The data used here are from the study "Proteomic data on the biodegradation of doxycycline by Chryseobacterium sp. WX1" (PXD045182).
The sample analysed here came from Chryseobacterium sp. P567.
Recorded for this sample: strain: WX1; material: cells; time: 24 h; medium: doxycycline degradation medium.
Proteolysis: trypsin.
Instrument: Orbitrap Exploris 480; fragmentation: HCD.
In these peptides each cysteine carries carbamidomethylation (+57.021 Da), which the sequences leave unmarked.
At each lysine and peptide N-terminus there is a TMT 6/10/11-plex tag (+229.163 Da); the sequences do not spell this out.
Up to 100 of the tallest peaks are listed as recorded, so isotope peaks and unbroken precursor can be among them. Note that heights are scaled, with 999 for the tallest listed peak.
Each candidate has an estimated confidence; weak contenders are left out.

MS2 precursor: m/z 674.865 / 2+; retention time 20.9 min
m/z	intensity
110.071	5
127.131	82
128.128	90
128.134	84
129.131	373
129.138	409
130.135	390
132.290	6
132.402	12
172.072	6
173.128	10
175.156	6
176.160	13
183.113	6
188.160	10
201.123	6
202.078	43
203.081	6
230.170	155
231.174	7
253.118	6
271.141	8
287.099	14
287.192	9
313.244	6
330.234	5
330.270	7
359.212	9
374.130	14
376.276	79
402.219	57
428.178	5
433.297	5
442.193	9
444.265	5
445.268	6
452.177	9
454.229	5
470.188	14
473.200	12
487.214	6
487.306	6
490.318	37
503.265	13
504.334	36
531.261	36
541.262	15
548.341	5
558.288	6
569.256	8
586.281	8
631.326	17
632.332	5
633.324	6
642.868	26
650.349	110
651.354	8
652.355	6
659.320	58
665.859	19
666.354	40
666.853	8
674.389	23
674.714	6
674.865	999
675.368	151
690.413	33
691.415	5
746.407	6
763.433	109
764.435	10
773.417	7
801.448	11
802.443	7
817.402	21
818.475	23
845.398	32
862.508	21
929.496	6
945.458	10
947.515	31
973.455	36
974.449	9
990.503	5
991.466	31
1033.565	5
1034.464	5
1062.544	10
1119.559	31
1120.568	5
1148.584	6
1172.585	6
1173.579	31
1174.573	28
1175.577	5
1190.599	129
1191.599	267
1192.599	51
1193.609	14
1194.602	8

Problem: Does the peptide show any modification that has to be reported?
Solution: The answer is no.

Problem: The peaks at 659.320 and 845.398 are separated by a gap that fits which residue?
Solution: The spacing of 186.078 matches tryptophan (W), whose residue mass is 186.079.

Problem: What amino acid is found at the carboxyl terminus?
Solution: K (lysine).

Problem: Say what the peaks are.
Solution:
376.276	y1 +K
504.334	y2 +Q
690.413	y3 +W
818.475	y4 +Q
947.515	y5 +E
1062.544	y6 +D
287.192	b1 +G
402.219	b2 +D
531.261	b3 +E
659.320	b4 +Q
845.398	b5 +W
973.455	b6 +Q
487.306	y2-NH3
801.448	y4-NH3
929.496	y5-H2O
503.265	a3
631.326	a4
817.402	a5
945.458	a6
665.859	p-H2O^2
666.354	p-NH3^2
674.865	p^2
230.170	intact tag
127.131	reporter
128.128	reporter
128.134	reporter
129.131	reporter
129.138	reporter
130.135	reporter
231.174	intact tag isotope
632.332	a4 isotope
666.853	p-NH3^2 isotope
675.368	p^2 isotope
691.415	y3 isotope

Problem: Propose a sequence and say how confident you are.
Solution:
1) GDEQWQK, probability 99%

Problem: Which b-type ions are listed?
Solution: b1, b2, b3, b4, b5 and b6.

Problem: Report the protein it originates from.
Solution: T9SS type A sorting domain-containing protein (EU348_08570, A0A411DLQ7, Chryseobacterium indologenes), residues 344 to 350; it is shared, with other genes numbering 6.

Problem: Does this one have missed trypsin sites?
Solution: Count: 0.

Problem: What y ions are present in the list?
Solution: y1, y2, y3, y4, y5 and y6.